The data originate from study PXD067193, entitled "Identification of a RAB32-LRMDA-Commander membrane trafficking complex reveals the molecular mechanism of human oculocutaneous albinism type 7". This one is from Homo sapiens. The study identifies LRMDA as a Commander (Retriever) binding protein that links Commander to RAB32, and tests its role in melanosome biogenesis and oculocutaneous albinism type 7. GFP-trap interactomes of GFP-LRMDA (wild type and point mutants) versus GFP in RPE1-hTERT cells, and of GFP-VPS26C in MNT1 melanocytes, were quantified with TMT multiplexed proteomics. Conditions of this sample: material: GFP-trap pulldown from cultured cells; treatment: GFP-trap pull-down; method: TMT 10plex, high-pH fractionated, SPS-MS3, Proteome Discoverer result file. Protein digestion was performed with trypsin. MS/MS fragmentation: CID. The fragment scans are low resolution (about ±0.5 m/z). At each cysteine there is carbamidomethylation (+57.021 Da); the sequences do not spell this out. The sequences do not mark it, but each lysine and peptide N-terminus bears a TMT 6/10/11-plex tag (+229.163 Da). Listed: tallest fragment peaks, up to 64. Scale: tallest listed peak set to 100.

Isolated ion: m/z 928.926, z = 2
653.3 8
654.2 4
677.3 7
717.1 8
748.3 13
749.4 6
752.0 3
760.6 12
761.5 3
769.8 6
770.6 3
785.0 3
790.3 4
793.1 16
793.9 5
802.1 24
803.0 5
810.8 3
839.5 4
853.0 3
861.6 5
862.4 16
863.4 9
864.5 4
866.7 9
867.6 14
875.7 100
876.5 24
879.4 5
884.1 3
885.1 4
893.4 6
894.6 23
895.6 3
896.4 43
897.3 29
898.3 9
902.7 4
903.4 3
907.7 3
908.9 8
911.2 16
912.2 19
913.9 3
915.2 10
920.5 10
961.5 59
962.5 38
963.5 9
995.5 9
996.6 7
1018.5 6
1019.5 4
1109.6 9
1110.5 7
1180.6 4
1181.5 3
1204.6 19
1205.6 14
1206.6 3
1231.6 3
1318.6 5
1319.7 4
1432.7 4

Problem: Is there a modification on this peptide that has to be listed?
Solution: Affirmative: oxidation on M2.

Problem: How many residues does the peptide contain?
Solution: Residues: 15.

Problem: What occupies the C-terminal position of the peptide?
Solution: A, that is, alanine.

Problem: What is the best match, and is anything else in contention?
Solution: DM(+15.99)NAANVGWNNSTFA
ID confidence: near certain

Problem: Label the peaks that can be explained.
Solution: [(653.3, "y6"), (654.2, "y6 isotope"), (677.3, "b4"), (748.3, "b5"), (749.4, "b5 isotope"), (839.5, "y7"), (862.4, "b6"), (863.4, "b6 isotope"), (879.4, "y8-NH3"), (896.4, "y8"), (897.3, "y8 isotope"), (961.5, "b7"), (962.5, "b7 isotope"), (995.5, "y9"), (1018.5, "b8"), (1019.5, "b8 isotope"), (1109.6, "y10"), (1110.5, "y10 isotope"), (1180.6, "y11"), (1181.5, "y11 isotope"), (1204.6, "b9"), (1205.6, "b9 isotope"), (1318.6, "b10"), (1319.7, "b10 isotope"), (1432.7, "b11")]

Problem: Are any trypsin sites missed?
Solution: Zero.

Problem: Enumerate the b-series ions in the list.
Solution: b4, b5, b6, b7, b8, b9, b10 and b11.

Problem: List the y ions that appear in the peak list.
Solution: y6, y7, y8, y9, y10 and y11.